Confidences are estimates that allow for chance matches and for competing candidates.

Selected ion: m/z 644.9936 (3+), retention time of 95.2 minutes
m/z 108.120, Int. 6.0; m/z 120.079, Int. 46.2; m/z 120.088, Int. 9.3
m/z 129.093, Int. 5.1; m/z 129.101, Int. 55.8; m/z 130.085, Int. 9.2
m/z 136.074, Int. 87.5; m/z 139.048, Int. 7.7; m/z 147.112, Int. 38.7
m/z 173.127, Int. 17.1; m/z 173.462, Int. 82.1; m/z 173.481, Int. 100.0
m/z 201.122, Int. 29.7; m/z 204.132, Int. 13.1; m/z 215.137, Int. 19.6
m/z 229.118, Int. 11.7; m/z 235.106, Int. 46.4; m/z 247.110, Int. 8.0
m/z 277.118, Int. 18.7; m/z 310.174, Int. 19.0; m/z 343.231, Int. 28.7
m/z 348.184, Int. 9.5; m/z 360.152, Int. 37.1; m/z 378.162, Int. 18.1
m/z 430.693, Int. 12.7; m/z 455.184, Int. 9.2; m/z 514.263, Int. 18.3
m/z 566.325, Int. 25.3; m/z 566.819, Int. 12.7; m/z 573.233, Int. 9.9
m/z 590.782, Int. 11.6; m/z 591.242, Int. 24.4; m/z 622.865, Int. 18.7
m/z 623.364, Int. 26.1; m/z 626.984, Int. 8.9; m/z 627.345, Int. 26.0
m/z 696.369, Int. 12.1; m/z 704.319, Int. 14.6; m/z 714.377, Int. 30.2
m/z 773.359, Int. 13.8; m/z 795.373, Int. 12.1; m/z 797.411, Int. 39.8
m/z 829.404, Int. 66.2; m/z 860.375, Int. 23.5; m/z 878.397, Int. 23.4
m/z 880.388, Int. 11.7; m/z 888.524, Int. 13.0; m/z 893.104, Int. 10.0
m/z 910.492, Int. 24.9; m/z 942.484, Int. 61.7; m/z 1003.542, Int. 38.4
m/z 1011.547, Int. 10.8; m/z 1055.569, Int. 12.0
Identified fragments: 147.11 -> y1 +K, 310.17 -> y2 +Y, 514.26 -> y4 +GF, 627.35 -> y5 +L, 714.38 -> y6 +S, 829.40 -> y7 +D, 942.48 -> y8 +L, 1055.57 -> y9 +L, 591.24 -> b5, 704.32 -> b6 +I, 129.10 -> y1-H2O, 130.09 -> y1-NH3, 696.37 -> y6-H2O, 573.23 -> b5-H2O, 860.38 -> b8-H2O, 430.69 -> b8-H2O(2+), 173.13 -> int IS-CO, 201.12 -> int IS, 229.12 -> int LD, 120.08 -> imm. F, 136.07 -> imm. Y
Matches:
  M[+15.9949]KADEISSLLDSLGFYK (99%)
Modifications: oxidation on M1
Calculated mass: 1931.9550 Da
Precursor mass error: +2.0 ppm
Share of listed intensity explained: 47%
Bonds covered: 10 of 16
Source protein: Seleno M-like protein (ROHU_019176, A0A498LJH1)
Protein positions: 46-62
Taxon: Labeo rohita
Order not shown by the fragments: M1-E5, G14-F15

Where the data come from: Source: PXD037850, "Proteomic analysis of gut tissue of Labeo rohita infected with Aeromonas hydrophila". Organism: Labeo rohita. Sample conditions: material: intestine tissue; treatment: vehicle (PBS injection); time: 48 hours post infection. Protease: trypsin. The mass spectrometer used was Orbitrap Fusion, with HCD as the fragmentation method.